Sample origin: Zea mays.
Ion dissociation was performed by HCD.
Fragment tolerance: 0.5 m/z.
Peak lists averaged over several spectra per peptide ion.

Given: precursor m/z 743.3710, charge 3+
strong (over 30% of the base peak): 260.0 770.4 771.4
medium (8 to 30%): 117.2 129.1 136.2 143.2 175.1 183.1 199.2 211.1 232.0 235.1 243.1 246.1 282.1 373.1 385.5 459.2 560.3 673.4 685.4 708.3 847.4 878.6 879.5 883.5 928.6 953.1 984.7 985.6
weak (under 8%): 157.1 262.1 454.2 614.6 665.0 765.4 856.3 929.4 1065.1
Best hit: VC[Carbamidomethyl]LVGM[Oxidation]GHNEMTLPLTAAAAR
Probability: 50%
Competing matches: VC[Carbamidomethyl]LVGMGHNEM[Oxidation]TLPLTAAAAR (45%)
Ions assigned for the leading candidate:
770.4	y8
260.0	b2
771.4	y8 13C
373.1	b3
560.3	y6
984.7	y19^2 or y10
928.6	y18^2
175.1	y1
673.4	y7
459.2	y5
246.1	y2
232.0	a2
883.5	y9
1065.1	y20^2
157.1	y1-H2O
454.2	b4-H2O